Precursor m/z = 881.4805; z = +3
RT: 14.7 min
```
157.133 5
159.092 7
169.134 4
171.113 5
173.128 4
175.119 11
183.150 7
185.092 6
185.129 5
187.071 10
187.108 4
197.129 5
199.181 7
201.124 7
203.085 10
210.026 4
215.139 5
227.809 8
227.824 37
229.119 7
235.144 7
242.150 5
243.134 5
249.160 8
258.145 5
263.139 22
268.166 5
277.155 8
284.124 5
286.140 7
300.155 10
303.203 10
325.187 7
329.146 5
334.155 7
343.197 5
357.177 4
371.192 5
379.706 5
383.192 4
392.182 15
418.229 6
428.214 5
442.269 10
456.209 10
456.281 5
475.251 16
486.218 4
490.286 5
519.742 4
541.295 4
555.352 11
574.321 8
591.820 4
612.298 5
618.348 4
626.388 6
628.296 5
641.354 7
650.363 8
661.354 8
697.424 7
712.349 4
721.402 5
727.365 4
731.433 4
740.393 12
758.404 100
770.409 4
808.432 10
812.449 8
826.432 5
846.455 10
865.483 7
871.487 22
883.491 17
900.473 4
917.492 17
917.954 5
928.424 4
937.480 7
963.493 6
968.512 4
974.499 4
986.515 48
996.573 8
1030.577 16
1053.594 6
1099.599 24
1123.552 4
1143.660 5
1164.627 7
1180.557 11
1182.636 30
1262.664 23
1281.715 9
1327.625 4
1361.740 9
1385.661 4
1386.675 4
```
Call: IGITAVAADALGEVVYLDLPSVGDGVK [firm, 99%]
Modifications: none
Formula: C119H196N28O39
Calculated monoisotopic mass: 2641.4214 Da
Bond coverage: 21 of 26
Precursor neutral mass: 2641.420 Da
Residues the ladder does not order: I1-G2, I3-A5, G25-K27
Peak assignments:
- 157.133: int(AL-CO)
- 171.113: b2
- 185.092: int(PS)
- 185.129: int(AL)
- 187.071: int(AD)
- 187.108: int(SV)
- 197.129: int(IT-H2O)
- 201.124: int(EV-CO)
- 215.139: int(IT)
- 229.119: int(EV)
- 235.144: int(VY-CO)
- 242.150: int(AVA)
- 249.160: int(YL-CO)
- 263.139: int(VY)
- 277.155: int(YL)
- 286.140: int(GEV)
- 300.155: int(DAL)
- 303.203: y3
- 329.146: int(AADA)
- 343.197: int(GITA)
- 357.177: int(VAAD)
- 371.192: y8-NH3++
- 379.706: y8++
- 392.182: int(YLD)
- 418.229: y4
- 456.209: int(PSVGD)
- 456.281: b5
- 475.251: y5
- 541.295: y11-H2O++
- 555.352: b6
- 574.321: y6
- 626.388: b7
- 661.354: y7
- 697.424: b8
- 740.393: y8-H2O
- 758.404: y8
- 812.449: b9
- 865.483: b10-H2O
- 871.487: y9
- 883.491: b10
- 968.512: y10-H2O
- 986.515: y10
- 996.573: b11
- 1053.594: b12
- 1099.599: y11
- 1164.627: b13-H2O
- 1182.636: b13
- 1262.664: y12
- 1281.715: b14
- 1361.740: y13

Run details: Conditions of this sample: material: bacterial colonies isolated from retail chicken meat; medium: selective agar, microaerobic, 37 °C; extract: whole-cell lysate, in-gel trypsin digest. Digestion was done with trypsin. For these measurements the instrument was Orbitrap Exploris 240.